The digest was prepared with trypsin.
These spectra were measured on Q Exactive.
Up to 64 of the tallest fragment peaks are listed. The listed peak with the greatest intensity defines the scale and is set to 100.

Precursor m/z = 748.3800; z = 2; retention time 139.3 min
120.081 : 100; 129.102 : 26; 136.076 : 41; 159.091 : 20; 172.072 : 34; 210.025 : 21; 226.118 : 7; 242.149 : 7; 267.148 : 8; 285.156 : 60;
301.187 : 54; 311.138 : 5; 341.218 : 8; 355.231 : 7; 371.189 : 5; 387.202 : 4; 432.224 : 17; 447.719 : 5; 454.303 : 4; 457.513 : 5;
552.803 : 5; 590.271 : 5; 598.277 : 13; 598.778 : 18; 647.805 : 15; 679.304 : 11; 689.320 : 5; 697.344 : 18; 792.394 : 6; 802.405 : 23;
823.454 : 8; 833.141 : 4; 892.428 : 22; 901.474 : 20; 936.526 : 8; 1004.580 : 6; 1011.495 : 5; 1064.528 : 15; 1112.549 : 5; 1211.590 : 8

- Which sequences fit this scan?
  NGLFYVLEQMPGK 0.99

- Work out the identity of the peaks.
  120.081 -> F immonium | 285.156 -> b3 | 301.187 -> y3 | 136.076 -> Y immonium | 172.072 -> b2 | 129.102 -> y1-H2O | 802.405 -> y7 | 901.474 -> y8 | 432.224 -> b4 | 1064.528 -> b9 | 267.148 -> b3-H2O | 1211.590 -> y10 | 371.189 -> internal LEQ | 311.138 -> internal FY | 689.320 -> y6

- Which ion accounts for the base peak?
  The ion observed at m/z 120.081 is F immonium. It represents the immonium ion of phenylalanine.